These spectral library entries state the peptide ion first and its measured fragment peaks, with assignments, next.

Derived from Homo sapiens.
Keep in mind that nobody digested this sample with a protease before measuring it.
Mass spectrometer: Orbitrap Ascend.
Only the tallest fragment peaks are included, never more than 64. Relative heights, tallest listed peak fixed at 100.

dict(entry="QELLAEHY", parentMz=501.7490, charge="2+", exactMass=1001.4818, mass_to_charge=[110.071,129.066,136.076,156.077,165.055,167.081,182.081,188.071,195.077,199.181,212.103,213.087,221.104,223.072,227.176,230.114,240.098,241.082,249.098,258.108,267.109,273.135,301.130,319.140,326.171,338.146,353.182,354.166,371.192,423.235,430.173,438.272,439.254,448.183,451.230,466.266,467.248,469.241,484.183,519.220,536.320,537.303,564.314,614.294,632.305,638.352,666.346,727.376,745.388,775.410,785.388,803.406,821.418,856.421,874.430,966.469,984.479], intensity=[22,2,5,3,1,2,2,2,5,4,10,4,2,1,2,6,13,7,5,7,7,1,5,40,3,12,7,11,4,3,7,2,2,10,6,6,3,2,2,51,3,9,4,2,36,3,31,2,29,6,2,29,11,1,5,6,100], ion=["H immonium","","Y immonium","","","","y1","","","internal LL-CO","","","","","internal LL","a2","b2-H2O","b2-NH3","internal EH-H2O","b2","internal EH","","y2-H2O","y2","","internal AEH","b3-H2O","b3-NH3","b3","","y3-H2O","","","y3","internal LAEH","b4-H2O","b4-NH3","","","y4","","b5-H2O","","y5-H2O","y5","","b6-H2O","y6-H2O","y6","","","b7-H2O","b7","y7-H2O","y7","",""])
Posterior probability: 99%

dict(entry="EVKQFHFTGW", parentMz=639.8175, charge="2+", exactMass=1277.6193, mass_to_charge=[110.071,120.081,120.992,121.000,121.007,121.015,121.022,121.039,121.046,121.053,121.060,121.069,129.102,136.076,159.092,183.113,184.074,187.108,188.071,199.109,200.139,201.124,205.097,215.139,217.082,229.118,243.134,245.077,253.119,262.119,285.134,331.165,363.166,376.198,410.209,435.193,449.734,472.271,491.250,505.249,510.236,532.231,557.248,557.745,575.798,581.760,617.316,622.299,631.258,647.293,751.390,754.975,768.407,769.397,794.362,846.420,898.461,916.464,922.426,961.395,1050.520,1260.621,1277.542,1278.638], intensity=[8,38,9,12,11,14,13,36,21,18,10,9,28,14,14,13,9,20,30,6,9,34,23,8,8,11,8,6,10,36,12,16,18,8,10,8,8,11,7,6,6,10,8,17,6,6,6,10,8,15,17,8,15,15,11,9,15,8,12,8,91,100,93,53], ion=["H immonium","F immonium","","","","","","","","","","","","","W immonium","","","","","","","a2","y1","","","b2","","","","y2","","","y3","b6-H2O^2","","","b7-H2O^2","","","","y4","","","","","","","","","y5","b6-H2O","","","b6","y6","","b7-H2O","b7","y7","","y8","","",""])
Posterior probability: 99%

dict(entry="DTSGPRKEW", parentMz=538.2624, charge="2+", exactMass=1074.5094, mass_to_charge=[126.055,136.076,144.066,159.092,188.071,189.087,199.071,205.097,217.082,281.052,286.104,316.130,417.036,427.213,505.105,565.089,684.297,715.388,741.316,742.384,772.410,841.423,843.429,859.443,871.427,889.439,960.494,1029.517,1057.507,1058.491,1075.518], intensity=[1,5,2,3,4,4,1,2,2,1,1,2,1,1,2,2,2,3,9,3,6,1,2,20,11,10,16,1,10,1,100], ion=["","","","W immonium","","a2","b2-H2O","y1","b2","","b3-H2O","y2-H2O","","b8-H2O^2","","","","y5","","b7","y6","","a8","y7","b8","","y8","","","","parent"])
Posterior probability: 99%

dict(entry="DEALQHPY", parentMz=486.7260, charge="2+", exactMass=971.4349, mass_to_charge=[110.071,111.044,120.081,129.102,132.102,136.076,142.087,156.077,157.134,166.054,173.129,175.087,181.061,182.082,184.074,187.108,189.087,197.129,199.072,199.181,203.082,203.103,215.139,217.082,221.092,231.098,239.148,245.077,249.098,265.164,267.109,269.114,279.134,316.114,317.103,329.102,351.156,374.144,379.210,397.040,398.183,416.194,419.700,450.245,469.154,484.322,525.194,544.253,553.174,599.733,628.276,650.229,656.235,657.337,728.379,747.281,770.276,788.363,807.367,824.299,841.318,885.323,964.378,1242.463], intensity=[26,12,30,20,11,80,11,10,14,9,11,17,34,19,17,100,12,18,17,25,15,12,20,82,32,9,9,55,10,11,18,9,20,15,17,11,22,30,11,11,9,9,12,14,10,10,29,12,14,9,9,24,11,14,80,52,26,12,11,10,10,14,24,59], ion=["H immonium","","","","","Y immonium","","","","","","","","y1","","","","","","","","","","a2","","","","b2","","","","","y2","b3","","","","","internal LQH","","y3-H2O","y3","","internal ALQH","","","","y4","","","","","","y5","y6","","","","","","","","",""])
Posterior probability: 99%

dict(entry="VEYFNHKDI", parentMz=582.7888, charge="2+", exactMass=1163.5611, mass_to_charge=[110.071,118.123,120.081,129.102,136.076,157.134,183.113,201.088,201.124,229.118,231.097,235.082,247.129,252.109,265.119,266.162,283.144,371.229,375.225,380.205,392.182,399.177,412.191,416.285,458.700,459.724,467.706,501.271,512.284,515.738,525.823,527.275,528.228,534.247,556.324,559.782,562.241,573.784,609.303,624.287,626.324,642.307,673.310,690.334,756.371,773.394,787.349,790.351,792.449,805.359,819.380,823.373,901.425,918.450,919.437,934.405,936.459,981.450,983.530,1033.473,1047.478,1051.491,1065.498,1147.525], intensity=[3,2,4,5,13,2,3,2,50,31,2,2,4,3,3,6,4,1,6,3,5,3,3,2,3,2,3,4,9,3,2,4,2,5,2,2,4,3,2,1,10,2,3,17,2,18,6,3,2,10,2,5,3,8,7,3,100,4,5,17,22,23,39,7], ion=["H immonium","","F immonium","","Y immonium","","","","a2","b2","","","y2","internal NH","","internal HK","","","y3","internal NHK","b3","internal FNH","","","","b7^2","","","y4","","","internal FNHK","","","","","internal YFNH","parent-H2O^2","y5-NH3","","y5","","","","y6-NH3","y6","","b6","","","","","b7-NH3","b7","y7-NH3","","y7","","","b8","","","y8",""])
Posterior probability: 99%